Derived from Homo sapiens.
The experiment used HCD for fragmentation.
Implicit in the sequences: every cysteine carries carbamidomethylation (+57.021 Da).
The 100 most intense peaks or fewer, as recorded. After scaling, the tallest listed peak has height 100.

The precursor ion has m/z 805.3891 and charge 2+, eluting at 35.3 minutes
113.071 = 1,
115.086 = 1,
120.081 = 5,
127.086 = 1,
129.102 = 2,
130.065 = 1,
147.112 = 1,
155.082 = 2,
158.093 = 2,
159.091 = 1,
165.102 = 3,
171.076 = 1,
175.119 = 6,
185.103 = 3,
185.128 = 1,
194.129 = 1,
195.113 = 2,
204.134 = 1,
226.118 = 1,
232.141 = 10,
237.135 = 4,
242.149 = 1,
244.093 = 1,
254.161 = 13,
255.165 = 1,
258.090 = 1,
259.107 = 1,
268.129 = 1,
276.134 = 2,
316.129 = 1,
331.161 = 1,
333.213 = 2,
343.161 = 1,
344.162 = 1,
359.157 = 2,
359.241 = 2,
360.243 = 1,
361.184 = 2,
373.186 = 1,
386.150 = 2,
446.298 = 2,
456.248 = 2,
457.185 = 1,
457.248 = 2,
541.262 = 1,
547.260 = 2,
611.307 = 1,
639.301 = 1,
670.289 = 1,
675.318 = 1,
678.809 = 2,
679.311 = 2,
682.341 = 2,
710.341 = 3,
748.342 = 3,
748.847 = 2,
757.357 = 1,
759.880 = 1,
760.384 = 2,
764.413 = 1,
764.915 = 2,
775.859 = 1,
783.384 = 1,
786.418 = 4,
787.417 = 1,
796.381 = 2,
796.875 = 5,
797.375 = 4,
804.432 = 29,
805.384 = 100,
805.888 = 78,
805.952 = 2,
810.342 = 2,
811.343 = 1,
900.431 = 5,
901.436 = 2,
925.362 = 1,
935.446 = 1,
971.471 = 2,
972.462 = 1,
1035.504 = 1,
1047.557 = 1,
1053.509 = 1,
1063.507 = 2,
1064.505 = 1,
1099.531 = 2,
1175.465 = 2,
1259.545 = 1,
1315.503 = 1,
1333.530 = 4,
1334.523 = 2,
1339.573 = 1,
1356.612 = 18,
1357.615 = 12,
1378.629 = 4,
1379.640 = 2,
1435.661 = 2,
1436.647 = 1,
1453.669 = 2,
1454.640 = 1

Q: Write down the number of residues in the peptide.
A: A total of 13 residues.

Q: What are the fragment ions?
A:
175.119  y1 +R
232.141  y2 +G
361.184  y3 +E
547.260  y4 +W
675.318  y5 +Q
900.431  y7 +PQ
971.471  y8 +A
1099.531  y9 +Q
1259.545  y10 +C
1356.612  y11 +P
678.809  y11^2+
254.161  b2 +PR
639.301  b5 +PCQ
710.341  b6 +A
935.446  b8 +PQ
1063.507  b9 +Q
1378.629  b11 +WE
1435.661  b12 +G
158.093  y1-17
541.262  y9-18^2+
1339.573  y11-17
670.289  y11-17^2+
748.342  y12-17^2+
237.135  b2-17
611.307  a5
682.341  a6
796.381  p-18^2+
796.875  p-17^2+
805.384  p^2+
226.118  PQ internal
258.090  PC internal
316.129  WE internal
386.150  PCQ internal
457.185  PCQA internal
159.091  imm W
255.165  b2 13C
679.311  y11^2+ 13C
748.847  y12-17^2+ 13C
797.375  p-17^2+ 13C
805.888  p^2+ 13C
901.436  y7 13C
1064.505  b9 13C
1357.615  y11 13C
1379.640  b11 13C

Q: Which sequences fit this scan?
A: PRPCQAPQQWEGR
Confidence: very high
Could also be: nothing close

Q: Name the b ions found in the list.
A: b2, b5, b6, b8, b9, b11 and b12.